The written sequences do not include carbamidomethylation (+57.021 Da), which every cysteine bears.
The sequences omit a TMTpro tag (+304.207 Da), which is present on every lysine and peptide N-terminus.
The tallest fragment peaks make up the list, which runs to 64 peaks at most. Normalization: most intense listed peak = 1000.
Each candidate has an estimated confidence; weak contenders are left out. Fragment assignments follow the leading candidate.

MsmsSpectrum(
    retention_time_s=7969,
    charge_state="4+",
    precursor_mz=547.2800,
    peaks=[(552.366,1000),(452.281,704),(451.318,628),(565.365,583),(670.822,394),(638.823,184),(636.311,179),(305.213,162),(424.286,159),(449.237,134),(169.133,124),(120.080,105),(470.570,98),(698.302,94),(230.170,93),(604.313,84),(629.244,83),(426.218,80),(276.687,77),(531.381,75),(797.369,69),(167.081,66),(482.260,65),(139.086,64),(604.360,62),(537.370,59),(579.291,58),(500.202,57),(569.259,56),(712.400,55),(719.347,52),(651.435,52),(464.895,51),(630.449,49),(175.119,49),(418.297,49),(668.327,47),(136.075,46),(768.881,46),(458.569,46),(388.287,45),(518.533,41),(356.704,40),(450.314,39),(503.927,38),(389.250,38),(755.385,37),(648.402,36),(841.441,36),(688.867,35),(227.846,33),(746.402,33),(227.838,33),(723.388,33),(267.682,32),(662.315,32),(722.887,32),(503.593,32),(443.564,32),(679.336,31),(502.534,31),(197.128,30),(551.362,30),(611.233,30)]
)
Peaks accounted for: 552.37 y(2) | 452.28 b(1) | 451.32 y(1) | 565.37 b(2) | 670.82 b(8)-98^2+ | 636.31 b(7)^2+ | 305.21 intact tag | 424.29 a(1) | 449.24 y(5)-18^2+ | 169.13 int(PV-28) | 120.08 F immonium | 276.69 y(2)^2+ | 537.37 a(2) | 579.29 b(6)^2+ | 712.40 b(3) | 719.35 b(9)-98^2+ | 651.44 y(3) | 768.88 b(10)-98^2+ | 648.40 b(3)-64 | 841.44 b(4) | 688.87 y(9)-98^2+ | 267.68 y(2)-18^2+ | 197.13 int(PV)
Proposed peptide: FLM[Oxidation]ECRNS[Phospho]PVTK
P(correct): 0.99
Theoretical neutral mass: 2185.0922 Da
Mass error: -0.6 ppm
Protein: Eukaryotic translation initiation factor 4E-binding protein 1 (EIF4EBP1, Q13541)
Location: 58-69
Measured neutral mass: 2185.091 Da

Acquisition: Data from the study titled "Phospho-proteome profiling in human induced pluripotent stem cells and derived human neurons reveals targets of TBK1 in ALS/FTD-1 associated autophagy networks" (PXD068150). Organism: Homo sapiens. Conditions of this sample: method: TMTpro 18-plex, Orbitrap HCD MS2. Proteins were proteolysed with trypsin. Fragmentation by HCD.